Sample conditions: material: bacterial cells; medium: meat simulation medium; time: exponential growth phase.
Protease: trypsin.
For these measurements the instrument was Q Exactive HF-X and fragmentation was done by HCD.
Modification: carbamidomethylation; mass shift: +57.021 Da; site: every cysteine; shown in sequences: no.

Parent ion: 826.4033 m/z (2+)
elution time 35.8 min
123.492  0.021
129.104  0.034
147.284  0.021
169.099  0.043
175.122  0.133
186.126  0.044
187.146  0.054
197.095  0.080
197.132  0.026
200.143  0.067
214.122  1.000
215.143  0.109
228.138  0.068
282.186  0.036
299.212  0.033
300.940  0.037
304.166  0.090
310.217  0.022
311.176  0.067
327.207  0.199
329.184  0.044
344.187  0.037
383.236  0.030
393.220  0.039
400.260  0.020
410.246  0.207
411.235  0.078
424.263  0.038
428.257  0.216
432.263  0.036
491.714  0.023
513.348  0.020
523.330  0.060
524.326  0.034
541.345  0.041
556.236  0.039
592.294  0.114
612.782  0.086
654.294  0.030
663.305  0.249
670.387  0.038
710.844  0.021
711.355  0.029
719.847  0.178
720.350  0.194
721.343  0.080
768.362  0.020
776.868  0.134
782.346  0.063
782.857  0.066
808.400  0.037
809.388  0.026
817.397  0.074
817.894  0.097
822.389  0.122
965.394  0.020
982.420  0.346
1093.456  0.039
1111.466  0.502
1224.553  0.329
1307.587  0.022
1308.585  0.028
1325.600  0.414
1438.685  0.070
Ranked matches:
  VNITLECTECKER [99%]
Modified residues: only the fixed ones
Molecular formula: C66H114N20O25S2
Calculated mass: 1650.7705 Da
Backbone bonds with an ion: 12 of 12
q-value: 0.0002
Neutral mass: 1650.792 Da
Order not fixed by the main ion series: none
Identified fragments: b2 = 214.122, y8 = 1111.466, y10 = 1325.600, y7 = 982.420, y9 = 1224.553, y10++ = 663.305, b4 = 428.257, b4-H2O = 410.246, b3 = 327.207, y11++ isotope = 720.350, y11++ = 719.847, y12++ = 776.868, y1 = 175.122, y6 = 822.389, y4 = 592.294, internal IT = 215.143, p-NH3++ = 817.894, y2 = 304.166, y9++ = 612.782, y5 = 721.343, b2-NH3 = 197.095, p-H2O++ = 817.397, y11 = 1438.685, internal NI = 228.138, internal NIT-H2O = 311.176, internal NI-CO = 200.143, b5-H2O = 523.330, internal IT-CO = 187.146, internal NIT = 329.184, a2 = 186.126, b5 = 541.345, y8-H2O = 1093.456, y8++ = 556.236, b6 = 670.387, internal TLE = 344.187, y3 = 432.263, a3 = 299.212, y10-H2O++ = 654.294, y10-NH3 = 1308.585, internal IT-H2O = 197.132, y7++ = 491.714, y10-H2O = 1307.587, y11-H2O++ = 710.844, a4 = 400.260, a5 = 513.348, y12-NH3++ = 768.362, y7-NH3 = 965.394